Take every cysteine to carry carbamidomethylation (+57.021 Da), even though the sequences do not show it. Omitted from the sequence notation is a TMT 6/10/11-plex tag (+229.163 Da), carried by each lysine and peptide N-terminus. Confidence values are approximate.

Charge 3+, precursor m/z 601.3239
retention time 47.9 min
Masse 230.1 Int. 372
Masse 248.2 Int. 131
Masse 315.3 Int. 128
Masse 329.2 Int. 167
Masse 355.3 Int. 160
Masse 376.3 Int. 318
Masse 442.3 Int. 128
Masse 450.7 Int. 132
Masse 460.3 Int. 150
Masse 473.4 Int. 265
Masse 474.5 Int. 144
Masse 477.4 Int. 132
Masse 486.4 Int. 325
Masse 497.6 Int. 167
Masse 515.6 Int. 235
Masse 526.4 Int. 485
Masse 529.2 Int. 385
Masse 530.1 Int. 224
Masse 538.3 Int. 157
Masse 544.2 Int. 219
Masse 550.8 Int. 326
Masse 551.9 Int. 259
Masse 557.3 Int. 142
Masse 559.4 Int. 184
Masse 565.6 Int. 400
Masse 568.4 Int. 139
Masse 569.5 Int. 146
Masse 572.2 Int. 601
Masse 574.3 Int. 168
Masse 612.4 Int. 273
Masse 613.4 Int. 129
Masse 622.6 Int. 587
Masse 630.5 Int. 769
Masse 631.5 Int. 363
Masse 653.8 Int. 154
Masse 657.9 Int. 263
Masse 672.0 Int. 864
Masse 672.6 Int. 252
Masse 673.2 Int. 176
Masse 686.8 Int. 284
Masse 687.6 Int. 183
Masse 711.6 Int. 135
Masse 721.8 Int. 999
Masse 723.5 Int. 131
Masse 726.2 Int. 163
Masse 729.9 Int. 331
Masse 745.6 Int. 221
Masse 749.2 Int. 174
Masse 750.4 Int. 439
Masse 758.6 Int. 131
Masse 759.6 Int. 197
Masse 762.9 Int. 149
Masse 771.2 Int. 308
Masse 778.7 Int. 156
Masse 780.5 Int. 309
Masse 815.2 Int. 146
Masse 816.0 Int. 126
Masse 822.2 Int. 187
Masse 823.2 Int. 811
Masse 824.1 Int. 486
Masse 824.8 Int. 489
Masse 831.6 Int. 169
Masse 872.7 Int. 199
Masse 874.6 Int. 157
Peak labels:
- 460.3: y4
- 559.4: y5
- 630.5: y6
- 745.6: y7
- 874.6: y8
- 758.6: y13++
- 473.4: b2
- 315.3: b3++
- 529.2: b7++
- 622.6: b9++
- 672.0: b10++
- 721.8: b11++
- 771.2: b12++
- 442.3: y4-H2O
- 612.4: y6-H2O or b3-NH3
- 631.5: y6 isotope
Putative IDs: {"GWRPAMEDAVVVSR": "99%"}
Mods: only the fixed ones
Molecular formula: C76[13C]4H129N22[15N]O22S
Calculated monoisotopic mass: 1800.9508 Da
Precursor error: -0.5 ppm
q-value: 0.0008
Taxon: Pelagomonas calceolata
Residues whose order the peaks leave open: P4-M6, S13-R14

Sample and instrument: Sample: Pelagomonas calceolata. Enzyme: trypsin. How were the spectra acquired? On LTQ Orbitrap Velos, using CID. Fragment m/z values are accurate only to about 0.5.